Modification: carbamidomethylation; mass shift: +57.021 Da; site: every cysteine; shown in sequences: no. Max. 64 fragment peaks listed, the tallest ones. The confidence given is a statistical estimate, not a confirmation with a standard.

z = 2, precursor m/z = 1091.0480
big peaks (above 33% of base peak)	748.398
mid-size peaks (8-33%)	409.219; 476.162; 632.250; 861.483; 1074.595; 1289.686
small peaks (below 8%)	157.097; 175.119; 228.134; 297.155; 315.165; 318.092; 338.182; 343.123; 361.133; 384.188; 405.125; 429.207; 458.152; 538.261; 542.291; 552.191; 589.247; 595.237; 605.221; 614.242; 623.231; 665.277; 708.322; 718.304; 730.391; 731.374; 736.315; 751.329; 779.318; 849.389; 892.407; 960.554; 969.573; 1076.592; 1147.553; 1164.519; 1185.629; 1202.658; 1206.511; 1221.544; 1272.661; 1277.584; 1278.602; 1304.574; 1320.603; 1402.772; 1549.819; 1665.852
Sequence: (carb)-LASSDDFISQNVIPLEAYR [almost certain, 99%]
Chemical formula: C96H149N25O33
Theoretical neutral mass: 2180.0750 Da
Matched intensity: 80%
Protein: Zinc finger protein 644 (ZNF644, Q9H582)
Protein positions: 1111-1129
Organism: Homo sapiens
Peak labels: 748.398 -> y6; 1289.686 -> y11; 861.483 -> y7; 1074.595 -> y9; 632.250 -> b6; 409.219 -> y3; 1402.772 -> y12; 779.318 -> b7; 405.125 -> int. SSDD; 960.554 -> y8; 1320.603 -> b12; 175.119 -> y1; 538.261 -> y4; 1202.658 -> y10; 731.374 -> y6-NH3; 338.182 -> y2; 384.188 -> b4-H2O; 228.134 -> b2; 315.165 -> b3; 751.329 -> a7; 1272.661 -> y11-NH3; 429.207 -> int. SQNV; 157.097 -> b1; 1549.819 -> y13; 297.155 -> b3-H2O; 614.242 -> b6-H2O; 730.391 -> y6-H2O; 318.092 -> int. SDD; 892.407 -> b8; 1221.544 -> b11; 1185.629 -> y10-NH3; 361.133 -> int. ASSD

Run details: The sample under study is from Homo sapiens. Cleavage enzyme: trypsin. The experiment used HCD for fragmentation.